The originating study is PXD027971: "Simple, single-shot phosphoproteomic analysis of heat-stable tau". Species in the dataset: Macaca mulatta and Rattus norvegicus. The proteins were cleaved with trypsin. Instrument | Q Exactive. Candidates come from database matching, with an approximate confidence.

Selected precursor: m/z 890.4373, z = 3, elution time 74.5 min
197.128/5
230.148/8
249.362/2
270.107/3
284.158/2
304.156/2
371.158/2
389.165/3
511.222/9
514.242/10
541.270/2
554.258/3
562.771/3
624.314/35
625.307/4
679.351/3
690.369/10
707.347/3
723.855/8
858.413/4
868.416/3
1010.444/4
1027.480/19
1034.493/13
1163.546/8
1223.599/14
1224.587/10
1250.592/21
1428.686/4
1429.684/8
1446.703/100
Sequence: GTETKPGQNNPVPVSETNESSIVER (confidence 0.90)
Modifications: none
Share of listed intensity explained: 80%
Backbone bonds with an ion: 9 of 24
Observed mass: 2668.290 Da
Marked peaks:
| m/z | ion |
|---|---|
| 197.128 | PV internal |
| 230.148 | TK internal |
| 270.107 | b3-H2O |
| 284.158 | PVS internal |
| 304.156 | y2 |
| 371.158 | b4-H2O |
| 389.165 | b4 |
| 511.222 | PGQNN internal |
| 514.242 | b10²⁺ |
| 554.258 | b11-NH3²⁺ |
| 562.771 | b11²⁺ |
| 690.369 | y6 |
| 723.855 | y13²⁺ |
| 1010.444 | b10-NH3 |
| 1027.480 | b10 |
| 1034.493 | y9 |
| 1163.546 | y10 |
| 1223.599 | b12 |
| 1250.592 | y11 |
| 1428.686 | y13-H2O |
| 1429.684 | y13-NH3 |
| 1446.703 | y13 |